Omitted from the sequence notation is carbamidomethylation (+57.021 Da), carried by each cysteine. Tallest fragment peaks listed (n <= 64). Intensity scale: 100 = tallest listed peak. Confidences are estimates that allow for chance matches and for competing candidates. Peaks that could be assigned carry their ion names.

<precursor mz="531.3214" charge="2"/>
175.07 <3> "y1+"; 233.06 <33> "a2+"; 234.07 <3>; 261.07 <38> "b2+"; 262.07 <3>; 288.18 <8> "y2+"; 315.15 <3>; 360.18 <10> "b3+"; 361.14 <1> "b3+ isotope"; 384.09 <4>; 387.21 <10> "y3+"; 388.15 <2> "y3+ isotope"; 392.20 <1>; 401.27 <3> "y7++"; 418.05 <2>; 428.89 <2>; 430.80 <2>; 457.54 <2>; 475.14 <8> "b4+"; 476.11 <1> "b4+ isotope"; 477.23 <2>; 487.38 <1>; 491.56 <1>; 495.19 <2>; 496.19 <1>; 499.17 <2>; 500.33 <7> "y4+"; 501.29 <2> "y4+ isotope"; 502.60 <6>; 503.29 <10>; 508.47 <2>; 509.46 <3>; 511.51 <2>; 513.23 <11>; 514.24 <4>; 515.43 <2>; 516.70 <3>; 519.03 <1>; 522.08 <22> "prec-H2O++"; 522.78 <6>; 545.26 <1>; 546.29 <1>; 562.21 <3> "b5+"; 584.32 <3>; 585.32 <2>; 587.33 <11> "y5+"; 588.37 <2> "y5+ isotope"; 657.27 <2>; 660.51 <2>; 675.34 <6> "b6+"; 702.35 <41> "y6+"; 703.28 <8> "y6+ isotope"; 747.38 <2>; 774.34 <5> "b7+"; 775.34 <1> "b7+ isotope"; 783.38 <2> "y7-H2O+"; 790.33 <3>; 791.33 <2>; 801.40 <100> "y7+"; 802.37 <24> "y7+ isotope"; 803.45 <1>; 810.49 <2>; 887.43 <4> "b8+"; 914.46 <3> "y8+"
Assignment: FLVDSLVLR
Confidence: almost certain, 99%
Modified residues: none | Monoisotopic mass: 1060.6281 Da | Error: +0.2 ppm | Backbone bonds with an ion: 8 of 8 | Order taken from the database: none

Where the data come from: Recorded for this sample: run type: standard; material: synthetic tryptic peptide pool. MS/MS on Orbitrap Fusion ETD, fragmentation by CID. Fragments were measured at unit resolution, so match them within 0.5 m/z. No biological sample was used; the peptides were synthesised.